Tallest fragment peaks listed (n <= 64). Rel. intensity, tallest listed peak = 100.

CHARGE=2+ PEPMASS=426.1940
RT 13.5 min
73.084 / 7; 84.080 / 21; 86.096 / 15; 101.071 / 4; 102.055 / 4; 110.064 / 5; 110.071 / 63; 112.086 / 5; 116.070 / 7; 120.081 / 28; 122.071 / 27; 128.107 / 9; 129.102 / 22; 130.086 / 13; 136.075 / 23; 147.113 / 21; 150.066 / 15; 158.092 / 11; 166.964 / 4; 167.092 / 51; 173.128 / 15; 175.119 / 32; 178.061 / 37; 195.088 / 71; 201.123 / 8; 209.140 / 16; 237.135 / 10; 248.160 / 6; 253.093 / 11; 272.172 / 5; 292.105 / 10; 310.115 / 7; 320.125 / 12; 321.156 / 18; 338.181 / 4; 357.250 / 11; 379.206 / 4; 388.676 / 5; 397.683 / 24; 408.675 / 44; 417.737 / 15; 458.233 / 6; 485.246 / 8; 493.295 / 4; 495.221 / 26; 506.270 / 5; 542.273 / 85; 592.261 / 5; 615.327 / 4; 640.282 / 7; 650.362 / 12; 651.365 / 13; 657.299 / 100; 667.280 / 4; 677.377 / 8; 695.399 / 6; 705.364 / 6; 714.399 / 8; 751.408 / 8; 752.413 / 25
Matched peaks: 657.299 y(5) | 542.273 y(4) | 195.088 b(2) | 110.071 H immonium | 167.092 a(2) | 175.119 y(1) | 120.081 F immonium | 397.683 y(6)^2 | 136.075 Y immonium | 321.156 y(2)-NH3 | 320.125 internal-DGF | 158.092 y(1)-NH3 | 253.093 internal-HD | 292.105 b(3)-H2O | 485.246 y(3) | 310.115 b(3) | 112.086 R-NH3 immonium | 388.676 y(6)-H2O^2 | 338.181 y(2)
Possible peptides:
1. GHDGFYR: 0.99
Modified residues: none; Calculated mass: 850.3722 Da; Error: +1.5 ppm; Bond coverage: 6 of 6; Protein's organism: Toxoplasma gondii; Neutral mass: 850.373 Da; Order taken from the database: none

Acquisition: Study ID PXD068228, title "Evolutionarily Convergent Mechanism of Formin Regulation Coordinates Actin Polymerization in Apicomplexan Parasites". Material from Toxoplasma gondii ME49 was analysed. Conditions of this sample: strain: ME49; extract: in-gel tryptic digest. Enzyme used for proteolysis: trypsin. Instrument of acquisition: Orbitrap Eclipse.